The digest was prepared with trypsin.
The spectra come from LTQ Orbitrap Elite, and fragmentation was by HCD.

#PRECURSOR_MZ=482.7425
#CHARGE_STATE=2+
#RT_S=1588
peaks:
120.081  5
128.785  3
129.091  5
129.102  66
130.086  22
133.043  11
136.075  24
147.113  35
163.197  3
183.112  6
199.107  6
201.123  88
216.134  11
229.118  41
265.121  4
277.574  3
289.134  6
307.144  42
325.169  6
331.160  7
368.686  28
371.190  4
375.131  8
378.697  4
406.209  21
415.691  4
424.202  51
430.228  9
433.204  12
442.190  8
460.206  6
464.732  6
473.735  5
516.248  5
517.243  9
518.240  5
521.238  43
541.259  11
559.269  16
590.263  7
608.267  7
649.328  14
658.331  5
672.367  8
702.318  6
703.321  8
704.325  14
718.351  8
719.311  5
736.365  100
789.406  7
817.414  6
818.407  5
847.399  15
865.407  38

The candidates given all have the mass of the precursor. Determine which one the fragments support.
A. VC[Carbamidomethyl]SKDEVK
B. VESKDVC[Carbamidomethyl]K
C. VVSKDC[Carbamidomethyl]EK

VESKDVC[Carbamidomethyl]K, choice B. Matches (b and y ions) = 5 for A, 13 for B and 3 for C.

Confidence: secure, 99%
Assigned peaks: 129.10 = y1-H2O; 130.09 = y1-NH3; 133.04 = immonium C(cam); 147.11 = y1; 201.12 = a2; 216.13 = internal SK; 229.12 = b2; 289.13 = y2-H2O; 307.14 = y2; 325.17 = y5++; 331.16 = internal SKD; 368.69 = y6++; 375.13 = internal DVC[Carbamidomethyl]; 406.21 = y3; 424.20 = y7-H2O++; 430.23 = internal SKDV; 433.20 = y7++; 460.21 = internal ESKD; 473.74 = parent-H2O++; 521.24 = y4; 541.26 = b5-H2O; 559.27 = b5; 649.33 = y5; 658.33 = b6; 718.35 = y6-H2O; 736.37 = y6; 847.40 = y7-H2O; 865.41 = y7